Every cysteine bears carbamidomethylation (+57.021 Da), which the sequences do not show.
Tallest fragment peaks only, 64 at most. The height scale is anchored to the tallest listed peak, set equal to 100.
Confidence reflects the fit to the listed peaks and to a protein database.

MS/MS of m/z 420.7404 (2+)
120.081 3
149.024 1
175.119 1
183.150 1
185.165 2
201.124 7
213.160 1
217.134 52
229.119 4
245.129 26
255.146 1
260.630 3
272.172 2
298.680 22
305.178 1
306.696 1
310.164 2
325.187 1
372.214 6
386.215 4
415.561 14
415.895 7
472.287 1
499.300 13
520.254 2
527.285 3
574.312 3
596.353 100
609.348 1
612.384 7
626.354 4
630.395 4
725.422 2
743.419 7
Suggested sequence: PFPLNPR, 99%
Modified residues: none
Chemical formula: C40H61N11O9
Precursor error: +1.0 ppm
Share of listed intensity explained: 77%
Cleavages seen: 6 of 6
Taxon: Homo sapiens
Neutral mass: 839.466 Da
Order not fixed by the main ion series: none
Assignments:
m/z 120.081: Imm-F
m/z 175.119: y1
m/z 217.134: a2
m/z 245.129: b2
m/z 255.146: y2-NH3
m/z 272.172: y2
m/z 298.680: y5++
m/z 325.187: PLN internal
m/z 372.214: y6++
m/z 386.215: y3
m/z 499.300: y4
m/z 596.353: y5
m/z 743.419: y6

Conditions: The specimen is from Homo sapiens. The method of fragmentation was HCD.